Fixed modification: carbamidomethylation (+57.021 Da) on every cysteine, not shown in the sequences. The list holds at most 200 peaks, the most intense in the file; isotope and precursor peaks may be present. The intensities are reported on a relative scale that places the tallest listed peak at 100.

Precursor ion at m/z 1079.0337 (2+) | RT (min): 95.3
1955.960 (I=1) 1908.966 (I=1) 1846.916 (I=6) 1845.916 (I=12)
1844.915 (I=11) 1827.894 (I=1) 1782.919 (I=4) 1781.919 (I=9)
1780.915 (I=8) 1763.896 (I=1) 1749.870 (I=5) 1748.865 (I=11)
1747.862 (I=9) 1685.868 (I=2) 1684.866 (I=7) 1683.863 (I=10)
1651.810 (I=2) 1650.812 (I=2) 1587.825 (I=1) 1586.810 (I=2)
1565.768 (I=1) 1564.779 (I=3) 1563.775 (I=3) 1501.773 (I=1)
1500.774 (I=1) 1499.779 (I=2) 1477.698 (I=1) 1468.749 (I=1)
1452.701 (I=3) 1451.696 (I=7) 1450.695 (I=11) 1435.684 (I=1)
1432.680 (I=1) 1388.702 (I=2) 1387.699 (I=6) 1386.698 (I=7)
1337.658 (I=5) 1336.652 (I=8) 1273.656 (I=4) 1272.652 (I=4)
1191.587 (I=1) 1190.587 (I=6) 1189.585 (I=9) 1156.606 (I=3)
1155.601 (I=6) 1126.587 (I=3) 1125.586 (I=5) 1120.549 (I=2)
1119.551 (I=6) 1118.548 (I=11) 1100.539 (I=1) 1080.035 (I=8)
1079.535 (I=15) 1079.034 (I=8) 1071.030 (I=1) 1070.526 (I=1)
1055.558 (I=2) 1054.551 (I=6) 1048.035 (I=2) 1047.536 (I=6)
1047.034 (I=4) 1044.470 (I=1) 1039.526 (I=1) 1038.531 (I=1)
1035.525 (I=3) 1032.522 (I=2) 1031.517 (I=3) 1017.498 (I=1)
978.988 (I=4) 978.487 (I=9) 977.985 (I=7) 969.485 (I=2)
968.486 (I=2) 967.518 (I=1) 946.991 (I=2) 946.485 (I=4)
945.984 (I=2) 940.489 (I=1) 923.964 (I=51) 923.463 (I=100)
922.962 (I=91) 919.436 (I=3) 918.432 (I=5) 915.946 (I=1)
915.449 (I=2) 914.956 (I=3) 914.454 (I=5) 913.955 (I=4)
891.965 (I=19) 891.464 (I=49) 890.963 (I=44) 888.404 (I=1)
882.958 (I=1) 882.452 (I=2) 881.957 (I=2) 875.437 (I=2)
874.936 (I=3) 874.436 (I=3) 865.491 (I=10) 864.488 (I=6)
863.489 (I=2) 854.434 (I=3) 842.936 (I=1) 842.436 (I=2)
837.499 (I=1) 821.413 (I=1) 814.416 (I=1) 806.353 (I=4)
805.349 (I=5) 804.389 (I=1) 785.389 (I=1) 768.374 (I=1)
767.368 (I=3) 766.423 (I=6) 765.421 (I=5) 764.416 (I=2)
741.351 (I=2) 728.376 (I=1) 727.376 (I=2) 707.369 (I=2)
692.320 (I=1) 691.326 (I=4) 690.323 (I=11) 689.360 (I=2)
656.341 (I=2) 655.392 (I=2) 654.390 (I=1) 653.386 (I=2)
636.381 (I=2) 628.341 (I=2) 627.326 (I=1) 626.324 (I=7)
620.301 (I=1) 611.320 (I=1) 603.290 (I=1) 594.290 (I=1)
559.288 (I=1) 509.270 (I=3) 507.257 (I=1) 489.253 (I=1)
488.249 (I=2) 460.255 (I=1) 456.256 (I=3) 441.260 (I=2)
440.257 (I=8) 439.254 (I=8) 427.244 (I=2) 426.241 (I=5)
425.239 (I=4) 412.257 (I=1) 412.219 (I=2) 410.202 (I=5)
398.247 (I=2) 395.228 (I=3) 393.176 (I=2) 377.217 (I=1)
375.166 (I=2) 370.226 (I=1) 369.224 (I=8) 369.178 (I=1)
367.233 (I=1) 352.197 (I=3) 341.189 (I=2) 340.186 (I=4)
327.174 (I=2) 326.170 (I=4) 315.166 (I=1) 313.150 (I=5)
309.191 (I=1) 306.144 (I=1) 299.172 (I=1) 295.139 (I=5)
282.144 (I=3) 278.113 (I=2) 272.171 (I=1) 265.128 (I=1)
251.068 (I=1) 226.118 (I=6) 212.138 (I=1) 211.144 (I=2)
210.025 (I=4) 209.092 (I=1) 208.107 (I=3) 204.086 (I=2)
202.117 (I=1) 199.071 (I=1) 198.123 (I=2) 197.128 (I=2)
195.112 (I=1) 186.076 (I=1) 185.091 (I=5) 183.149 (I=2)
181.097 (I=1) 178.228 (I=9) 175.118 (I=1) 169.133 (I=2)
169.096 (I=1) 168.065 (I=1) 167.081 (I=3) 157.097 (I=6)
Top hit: SPQPPSLNFASLLDSM(ox)SPPR
Conf.: 99%
Modifications: oxidation on M16 | Elemental formula: C94H149N25O31S | Precursor mass error: -2.0 ppm | Explained intensity: 81% | Bond coverage: 19 of 19 | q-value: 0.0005 | Protein match: Uncharacterized protein (A0A8W8MPE9) | Measured neutral mass: 2156.053 Da | Stretches of unproven order: none
Matched peaks:
  923.463 y(17)++ M+1
  922.962 y(17)++
  923.964 y(17)++ M+2
  891.464 y(17)-CH4SO++ M+1
  890.963 y(17)-CH4SO++
  891.965 y(17)-CH4SO++ M+2
  1079.535 prec++ M+1
  1845.916 y(17) M+1
  1844.915 y(17)
  1748.865 y(16) M+1
  690.323 y(6)
  1118.548 y(10)
  1450.695 y(13)
  1683.863 y(16)-CH4SO
  978.487 y(18)-H2O++ M+1
  1781.919 y(17)-CH4SO M+1
  1189.585 y(11)
  1747.862 y(16)
  369.224 y(3)
  1780.915 y(17)-CH4SO
  1080.035 prec++ M+2
  1079.034 prec++
  1336.652 y(12)
  1684.866 y(16)-CH4SO M+1
  977.985 y(18)-H2O++
  1451.696 y(13) M+1
  1386.698 y(13)-CH4SO
  626.324 y(6)-CH4SO
  226.118 internal PQ
  1047.536 prec-CH4SO++ M+1
  157.097 a(2)
  1190.587 y(11) M+1
  1054.551 y(10)-CH4SO
  1846.916 y(17) M+2
  1119.551 y(10) M+1
  1387.699 y(13)-CH4SO M+1
  1125.586 y(11)-CH4SO
  914.454 y(17)-NH3++
  805.349 y(7)
  313.150 b(3)
  295.139 b(3)-H2O
  1749.870 y(16) M+2
  185.091 b(2)
  1337.658 y(12) M+1
  918.432 y(8)
  410.202 b(4)
  691.326 y(6) M+1
  1047.034 prec-CH4SO++
  1272.652 y(12)-CH4SO
  1782.919 y(17)-CH4SO M+2
  913.955 y(17)-H2O++
  978.988 y(18)-H2O++ M+2
  806.353 y(7) M+1
  1273.656 y(12)-CH4SO M+1
  1031.517 y(9)
  1564.779 y(14) M+1
  874.436 y(16)++
  1126.587 y(11)-CH4SO M+1
  874.936 y(16)++ M+1
  854.434 y(8)-CH4SO
  914.956 y(17)-NH3++ M+1
  456.256 y(4)
  282.144 internal PPS
  1452.701 y(13) M+2
  919.436 y(8) M+1
  509.270 internal PPSLN
  1035.525 y(19)++
  1563.775 y(14)
  395.228 internal PPSL
  352.197 y(3)-NH3
  167.081 b(2)-H2O
  707.369 b(7)
  1499.779 y(14)-CH4SO
  1055.558 y(10)-CH4SO M+1
  741.351 y(7)-CH4SO
  1586.810 y(15)-CH4SO
  393.176 b(4)-NH3
  1651.810 y(15) M+1
  1650.812 y(15)
  842.436 y(16)-CH4SO++
  198.123 internal PQ-CO
  968.486 b(9)
  689.360 b(7)-H2O
  412.219 internal PSLN
  1685.868 y(16)-CH4SO M+2
  875.437 y(16)++ M+2
  656.341 internal PPSLNF
  1120.549 y(10) M+2
  1032.522 y(9) M+1
  1388.702 y(13)-CH4SO M+2
  1048.035 prec-CH4SO++ M+2
  969.485 b(9) M+1
  1500.774 y(14)-CH4SO M+1
  967.518 y(9)-CH4SO
  821.413 b(8)
  594.290 b(6)
  272.171 y(2)
  175.118 y(1)
  1191.587 y(11) M+2
  842.936 y(16)-CH4SO++ M+1
  370.226 y(3) M+1
  1827.894 y(17)-NH3
  1070.526 prec-NH3++
  507.257 b(5)
  1071.030 prec-NH3++ M+1
  306.144 internal FAS
  1039.526 b(10)
  940.489 a(9)
  627.326 y(6)-CH4SO M+1
  1501.773 y(14)-CH4SO M+2
  1432.680 y(13)-H2O
  1908.966 y(18)-CH4SO
  603.290 y(5)
  195.112 internal PP
  1955.960 y(18)-NH3
  559.288 internal PSLNF
  315.166 internal SLN
  1100.539 y(10)-H2O
  1587.825 y(15)-CH4SO M+1
  804.389 b(8)-NH3

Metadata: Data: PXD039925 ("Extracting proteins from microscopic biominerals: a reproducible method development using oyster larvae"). Biological source: Magallana hongkongensis. Sample conditions: material: larval shell; time: larva. The enzyme used for digestion was trypsin. The peptide ions were fragmented by HCD; the mass spectrometer was Orbitrap Fusion Lumos.